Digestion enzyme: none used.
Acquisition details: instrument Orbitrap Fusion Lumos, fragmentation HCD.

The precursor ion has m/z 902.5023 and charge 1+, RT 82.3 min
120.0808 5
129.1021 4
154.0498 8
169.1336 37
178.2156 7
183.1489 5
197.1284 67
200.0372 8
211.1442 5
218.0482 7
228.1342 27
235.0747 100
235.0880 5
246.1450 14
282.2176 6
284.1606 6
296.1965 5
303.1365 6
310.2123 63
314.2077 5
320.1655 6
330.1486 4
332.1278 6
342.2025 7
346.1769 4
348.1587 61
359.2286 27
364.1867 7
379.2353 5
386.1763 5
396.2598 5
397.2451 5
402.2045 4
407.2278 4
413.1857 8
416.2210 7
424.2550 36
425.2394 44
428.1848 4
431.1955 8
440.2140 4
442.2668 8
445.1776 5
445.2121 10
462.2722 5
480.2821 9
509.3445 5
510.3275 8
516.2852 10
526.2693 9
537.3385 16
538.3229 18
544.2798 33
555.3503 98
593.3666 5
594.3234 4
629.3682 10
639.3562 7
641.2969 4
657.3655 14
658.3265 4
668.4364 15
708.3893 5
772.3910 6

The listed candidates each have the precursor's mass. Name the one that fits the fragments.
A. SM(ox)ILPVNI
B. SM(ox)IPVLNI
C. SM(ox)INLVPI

Option B.

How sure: secure, 99%
Matched peaks:
internal PV-CO 169.1336
internal IP-CO 183.1489
internal PV 197.1284
internal IP 211.1442
y_2-H2O 228.1342
b_2 235.0747
y_2 246.1450
b_3-CH4SO 284.1606
internal IPV 310.2123
a_3 320.1655
b_3 348.1587
y_3 359.2286
internal PVLN 424.2550
b_4 445.2121
b_5-CH4SO 480.2821
a_5 516.2852
b_5-H2O 526.2693
y_5-NH3 538.3229
b_5 544.2798
y_5 555.3503
b_6-CH4SO 593.3666
a_6 629.3682
b_6-H2O 639.3562
b_6 657.3655
y_6 668.4364